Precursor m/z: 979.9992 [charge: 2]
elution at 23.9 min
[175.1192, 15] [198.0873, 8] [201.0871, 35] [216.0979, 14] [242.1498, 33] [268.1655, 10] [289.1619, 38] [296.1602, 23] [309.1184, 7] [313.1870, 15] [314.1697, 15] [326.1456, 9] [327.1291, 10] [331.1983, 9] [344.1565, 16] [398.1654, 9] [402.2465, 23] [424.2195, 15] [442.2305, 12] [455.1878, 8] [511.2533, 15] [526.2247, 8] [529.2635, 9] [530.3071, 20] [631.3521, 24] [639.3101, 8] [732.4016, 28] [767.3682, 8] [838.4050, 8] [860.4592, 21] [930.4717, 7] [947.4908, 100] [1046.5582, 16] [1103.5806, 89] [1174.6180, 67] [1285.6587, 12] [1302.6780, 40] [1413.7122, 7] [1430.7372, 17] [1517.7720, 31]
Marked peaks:
175.1192  y1
289.1619  y2
402.2465  y3
530.3071  y4
631.3521  y5
732.4016  y6
860.4592  y7
947.4908  y8
1046.5582  y9
1103.5806  y10
1174.6180  y11
1302.6780  y12
1430.7372  y13
1517.7720  y14
201.0871  b2
314.1697  b3
442.2305  b4
529.2635  b5
930.4717  y8-NH3
1285.6587  y12-NH3
1413.7122  y13-NH3
296.1602  b3-H2O
424.2195  b4-H2O
511.2533  b5-H2O
639.3101  b6-H2O
767.3682  b7-H2O
838.4050  b8-H2O
198.0873  QS-H2O internal
216.0979  QS internal
242.1498  LQ internal
313.1870  ALQ internal
326.1456  QSQ-H2O internal
344.1565  QSQ internal
Putative peptide: EALQSQQAGVSQTTQINR
Match confidence: high, 99%
Formula: C79H135N27O31
Monoisotopic mass: 1957.9817 Da
Precursor error: +1.1 ppm
Intensity explained: 93%
Bond coverage: 16 of 17
Order not fixed by the main ion series: E1-A2

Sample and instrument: Conditions of this sample: run type: standard. Dissociation method: HCD. The peptides are synthetic standards.